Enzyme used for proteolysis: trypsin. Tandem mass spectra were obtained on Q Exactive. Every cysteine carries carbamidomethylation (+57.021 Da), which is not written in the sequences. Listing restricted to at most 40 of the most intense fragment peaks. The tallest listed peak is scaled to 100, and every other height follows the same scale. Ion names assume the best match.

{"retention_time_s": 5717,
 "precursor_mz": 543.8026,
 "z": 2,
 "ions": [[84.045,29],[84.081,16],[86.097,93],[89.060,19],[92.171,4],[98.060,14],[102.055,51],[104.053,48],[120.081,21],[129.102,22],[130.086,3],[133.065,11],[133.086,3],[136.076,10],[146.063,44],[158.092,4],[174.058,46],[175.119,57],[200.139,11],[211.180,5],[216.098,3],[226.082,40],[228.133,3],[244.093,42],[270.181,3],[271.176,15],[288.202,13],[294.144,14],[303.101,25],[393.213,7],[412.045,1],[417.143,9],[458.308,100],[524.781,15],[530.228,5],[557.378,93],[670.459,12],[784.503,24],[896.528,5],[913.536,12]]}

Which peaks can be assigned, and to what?
175.119 -> y1 | 288.202 -> y2 | 458.308 -> y4 | 557.378 -> y5 | 670.459 -> y6 | 784.503 -> y7 | 174.058 -> b1 | 303.101 -> b2 | 417.143 -> b3 | 530.228 -> b4 | 158.092 -> y1-NH3 | 271.176 -> y2-NH3 | 896.528 -> y8-NH3 | 146.063 -> a1 | 200.139 -> int(NL-CO) | 216.098 -> int(EN-CO) | 226.082 -> int(EN-H2O) | 228.133 -> int(NL) | 244.093 -> int(EN) | 270.181 -> int(LVG) | 84.045 -> imm(E-H2O) | 86.097 -> imm(L/I) | 102.055 -> imm(E) | 104.053 -> imm(M)

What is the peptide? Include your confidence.
[+42.0106]-MENLVGLLR (prob. 0.99)

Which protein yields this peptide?
Protein C2-DOMAIN ABA-RELATED 1 (CAR1, Q9FHP6), residues 1 to 9 (other genes whose proteins hold it: 2).

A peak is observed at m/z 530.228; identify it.
Ion: b4. m/z: 530.228. Corresponds to the first 4 residues (MENL), charge 1+.